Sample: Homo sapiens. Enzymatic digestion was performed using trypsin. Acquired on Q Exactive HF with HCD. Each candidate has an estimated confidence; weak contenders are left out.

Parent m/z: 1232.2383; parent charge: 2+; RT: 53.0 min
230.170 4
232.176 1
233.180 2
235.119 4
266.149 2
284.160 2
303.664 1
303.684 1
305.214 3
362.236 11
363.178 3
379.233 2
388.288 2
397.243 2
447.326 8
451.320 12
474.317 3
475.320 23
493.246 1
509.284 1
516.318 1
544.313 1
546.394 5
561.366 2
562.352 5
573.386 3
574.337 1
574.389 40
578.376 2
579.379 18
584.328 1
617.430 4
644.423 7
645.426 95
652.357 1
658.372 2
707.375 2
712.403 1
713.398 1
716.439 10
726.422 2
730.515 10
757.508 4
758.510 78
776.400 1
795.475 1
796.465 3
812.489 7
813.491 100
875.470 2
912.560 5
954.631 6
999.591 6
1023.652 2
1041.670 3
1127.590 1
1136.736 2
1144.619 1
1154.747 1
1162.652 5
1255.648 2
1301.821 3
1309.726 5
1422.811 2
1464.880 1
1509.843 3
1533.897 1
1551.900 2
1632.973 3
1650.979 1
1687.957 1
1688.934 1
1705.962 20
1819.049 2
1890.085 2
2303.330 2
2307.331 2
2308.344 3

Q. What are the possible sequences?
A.
1. [TMTpro]-GLVAIPVSIFYSVPHQK[TMTpro]	0.99

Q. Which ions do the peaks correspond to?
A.
813.491: y(4)
645.426: b(4)
758.510: b(5)
574.389: b(3)
475.320: b(2)
1705.962: y(12)
579.379: y(2)
451.320: y(1)
362.236: b(1)
730.515: a(5)
716.439: y(3)
447.326: a(2)
999.591: y(6)
954.631: b(7)
1309.726: y(8)
546.394: a(3)
1162.652: y(7)
912.560: y(5)
562.352: y(2)-NH3
617.430: a(4)
235.119: internal PH
1509.843: y(10)
305.214: whole tag
1041.670: b(8)
1632.973: b(13)-H2O
363.178: internal PHQ
1301.821: b(10)
796.465: y(4)-NH3
1136.736: b(9)-H2O
1819.049: y(13)
266.149: internal PVS-H2O
284.160: internal PVS
707.375: internal PVSIFY
561.366: y(2)-H2O
1023.652: b(8)-H2O
1551.900: b(12)
1890.085: y(14)
397.243: internal IPVS
1422.811: y(9)
1464.880: b(11)
1154.747: b(9)
1533.897: b(12)-H2O
1687.957: y(12)-H2O
1650.979: b(13)
1688.934: y(12)-NH3
795.475: y(4)-H2O
544.313: internal PVSIF